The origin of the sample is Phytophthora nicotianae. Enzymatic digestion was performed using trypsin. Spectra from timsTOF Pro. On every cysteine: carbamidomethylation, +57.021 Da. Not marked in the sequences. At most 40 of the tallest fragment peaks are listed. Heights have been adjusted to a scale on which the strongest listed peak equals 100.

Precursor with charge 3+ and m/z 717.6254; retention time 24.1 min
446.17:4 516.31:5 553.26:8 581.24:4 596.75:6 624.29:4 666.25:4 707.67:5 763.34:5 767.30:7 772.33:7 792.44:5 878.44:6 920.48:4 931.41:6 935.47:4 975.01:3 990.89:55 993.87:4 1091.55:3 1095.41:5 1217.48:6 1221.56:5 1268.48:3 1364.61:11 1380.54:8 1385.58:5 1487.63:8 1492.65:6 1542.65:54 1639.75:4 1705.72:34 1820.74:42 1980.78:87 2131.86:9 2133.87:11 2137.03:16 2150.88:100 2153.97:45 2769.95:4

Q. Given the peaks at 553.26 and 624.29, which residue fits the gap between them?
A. The spacing comes out at 71.03. That corresponds to alanine (A), residue mass 71.04.

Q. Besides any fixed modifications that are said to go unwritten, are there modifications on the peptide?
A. Nope.

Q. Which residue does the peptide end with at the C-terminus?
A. It is lysine (K).

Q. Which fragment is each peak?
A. y5+ (553.26), y6+ +A (624.29), y8+ +CF (931.41), y14+ (1542.65), y15+ +Y (1705.72), y16+ +D (1820.74), y17+ +C (1980.78), y17++ (990.89), b4+ (446.17), b6+ +YG (666.25), b7+ +T (767.30), b12+ (1380.54), b18-H2O++ (993.87), prec+ (2150.88)

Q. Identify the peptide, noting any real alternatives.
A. GLCDYGTGHCVCFAGYEGK
Reliability: very likely, 90%
Alternative assignments: -

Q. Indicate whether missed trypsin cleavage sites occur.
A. Missed cleavages: none.

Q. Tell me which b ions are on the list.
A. b4, b6, b7 and b12.

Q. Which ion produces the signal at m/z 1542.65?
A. m/z 1542.65, ion y14+, the last 14 residues (GTGHCVCFAGYEGK), charge 1+.

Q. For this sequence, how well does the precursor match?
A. We calculate m/z 717.6291, so the error is -5.2 ppm.